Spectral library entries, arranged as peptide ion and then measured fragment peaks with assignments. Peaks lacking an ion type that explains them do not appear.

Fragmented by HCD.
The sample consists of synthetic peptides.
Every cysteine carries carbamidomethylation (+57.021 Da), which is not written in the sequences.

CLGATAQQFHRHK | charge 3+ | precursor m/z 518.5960
129.101 4 y1-18
133.042 4 a1
147.112 2 y1
246.127 40 a2
274.122 10 b2
331.141 5 b3
512.593 15 prec-18^3
512.927 20 prec-17^3
526.281 4 y8^2
567.795 3 y9-18^2
568.285 2 y9-17^2
576.806 14 y9^2
612.320 7 y10^2
631.827 10 y11-18^2
640.834 100 y11^2
697.376 8 y12^2
Probability correct: 99%

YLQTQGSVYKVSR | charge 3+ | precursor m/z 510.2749
101.071 9 imm(Q)
136.076 100 imm(Y)
175.119 11 y1
202.118 4 internal QT-28
212.102 8 internal QT-18
230.113 9 internal QT
242.150 7 internal LQ
249.160 53 a2
262.150 11 y2
277.155 6 b2
292.166 4 internal YK
361.220 16 y3
419.744 4 y7^2
448.254 9 y8^2
489.314 20 y4
503.277 7 y9-18^2
503.772 14 y9-17^2
512.281 3 y9^2
553.803 3 y10-18^2
562.806 9 y10^2
617.830 17 y11-18^2
618.326 20 y11-17^2
652.377 30 y5
751.447 12 y6
838.477 11 y7
877.483 3 y8-18
895.499 45 y8
1006.524 7 y9-17
1023.556 17 y9
1124.604 6 y10
Probability correct: 99%